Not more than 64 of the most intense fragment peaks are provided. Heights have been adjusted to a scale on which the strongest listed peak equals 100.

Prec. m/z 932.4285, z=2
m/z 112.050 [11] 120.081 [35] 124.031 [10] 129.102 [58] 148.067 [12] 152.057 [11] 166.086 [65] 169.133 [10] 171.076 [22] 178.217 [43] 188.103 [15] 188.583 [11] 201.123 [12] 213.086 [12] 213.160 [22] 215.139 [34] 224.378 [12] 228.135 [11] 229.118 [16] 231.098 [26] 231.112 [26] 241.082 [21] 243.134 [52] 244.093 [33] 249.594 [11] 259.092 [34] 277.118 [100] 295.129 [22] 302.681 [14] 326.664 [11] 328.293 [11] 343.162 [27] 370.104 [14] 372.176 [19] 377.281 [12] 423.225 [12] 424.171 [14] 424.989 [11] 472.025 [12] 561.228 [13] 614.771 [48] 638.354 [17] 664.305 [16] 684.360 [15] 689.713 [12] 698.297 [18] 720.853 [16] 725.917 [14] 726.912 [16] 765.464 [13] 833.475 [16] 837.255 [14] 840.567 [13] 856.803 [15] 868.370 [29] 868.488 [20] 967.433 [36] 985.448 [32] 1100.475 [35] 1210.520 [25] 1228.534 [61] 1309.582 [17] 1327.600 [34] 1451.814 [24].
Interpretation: EEGSKPEEVDQVLEEF - very strong
Mods: none | Formula: C80H122N18O33 | Monoisotopic mass: 1862.8422 Da | Intensity explained: 62% | Cleavages seen: 8 of 15 | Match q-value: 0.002 | Source protein: Peroxisomal bifunctional enzyme (EHHADH, Q08426) | Taxon: Homo sapiens | Observed mass: 1862.842 Da | Order not shown by the fragments: G3-V9
Interpreted peaks:
mz,ion
120.081,imm. F
166.086,y1
201.123,internal EV-CO
213.160,internal VL
215.139,internal LE-CO
228.135,internal QV
229.118,internal EV
231.098,a2
241.082,b2-H2O
243.134,internal LE
244.093,internal DQ
259.092,b2
277.118,y2-H2O
295.129,y2
343.162,internal VDQ
372.176,internal LEE
424.171,y3
614.771,b11++
664.305,b12++
698.297,internal PEEVDQ
720.853,b13++
868.370,b8-H2O
967.433,b9-H2O
985.448,b9
1100.475,b10
1210.520,b11-H2O
1228.534,b11
1309.582,b12-H2O
1327.600,b12

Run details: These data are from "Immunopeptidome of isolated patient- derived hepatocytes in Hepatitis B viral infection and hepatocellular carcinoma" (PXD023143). Sample organism: Homo sapiens. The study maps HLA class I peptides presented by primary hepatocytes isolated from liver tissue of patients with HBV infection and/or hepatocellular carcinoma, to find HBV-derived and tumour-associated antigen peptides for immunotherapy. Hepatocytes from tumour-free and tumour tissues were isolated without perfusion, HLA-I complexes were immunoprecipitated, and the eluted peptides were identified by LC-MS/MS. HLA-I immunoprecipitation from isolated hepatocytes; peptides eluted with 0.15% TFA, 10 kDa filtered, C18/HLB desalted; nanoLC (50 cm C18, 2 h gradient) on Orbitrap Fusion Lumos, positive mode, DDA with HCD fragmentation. Recorded for this sample: extract: HLA-I bound peptides (immunoprecipitation). Undigested sample; no protease applied. MS/MS on Orbitrap Fusion Lumos, fragmentation by HCD.